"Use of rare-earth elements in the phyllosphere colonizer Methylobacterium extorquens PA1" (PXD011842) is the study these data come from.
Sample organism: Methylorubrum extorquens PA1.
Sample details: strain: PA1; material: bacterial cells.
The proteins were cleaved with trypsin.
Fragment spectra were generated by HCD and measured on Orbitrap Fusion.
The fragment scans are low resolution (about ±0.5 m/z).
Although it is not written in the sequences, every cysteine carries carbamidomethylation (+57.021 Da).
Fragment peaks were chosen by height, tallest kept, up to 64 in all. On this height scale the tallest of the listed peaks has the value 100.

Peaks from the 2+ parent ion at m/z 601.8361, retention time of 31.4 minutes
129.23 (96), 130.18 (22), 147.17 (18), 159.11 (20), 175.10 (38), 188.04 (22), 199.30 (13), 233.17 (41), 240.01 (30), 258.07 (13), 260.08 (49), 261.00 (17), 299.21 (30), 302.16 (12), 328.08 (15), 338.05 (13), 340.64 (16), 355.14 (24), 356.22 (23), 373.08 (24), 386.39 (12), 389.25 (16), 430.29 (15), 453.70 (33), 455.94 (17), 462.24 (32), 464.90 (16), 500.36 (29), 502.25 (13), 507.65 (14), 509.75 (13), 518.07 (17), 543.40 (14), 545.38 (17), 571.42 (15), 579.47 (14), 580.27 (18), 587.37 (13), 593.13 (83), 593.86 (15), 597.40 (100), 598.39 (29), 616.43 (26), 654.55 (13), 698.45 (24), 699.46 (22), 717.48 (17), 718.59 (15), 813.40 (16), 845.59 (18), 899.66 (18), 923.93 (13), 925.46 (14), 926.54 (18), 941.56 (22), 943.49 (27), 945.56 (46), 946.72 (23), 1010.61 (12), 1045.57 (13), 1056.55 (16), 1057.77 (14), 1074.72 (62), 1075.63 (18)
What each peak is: y1-H2O 129.23, y1 147.17, b2-H2O 240.01, b2 258.07, y2 260.08, b3-H2O 355.14, b3 373.08, y5 545.38, b5 587.37, precursor-H2O++ 593.13, y6 616.43, y7 717.48, b9-H2O 925.46, b9-NH3 926.54, b9 943.49, y9 945.56, y9 13C 946.72, b10 1056.55, y10 1074.72, y10 13C 1075.63
Possible identities:
#1 KEDLTAEGVIK 0.99
Mods: none; Formula: C52H91N13O19; Monoisotopic mass: 1201.6554 Da; Error: +1.9 ppm; Intensity explained: 41%; Cleavages seen: 8 of 10; Observed mass: 1201.658 Da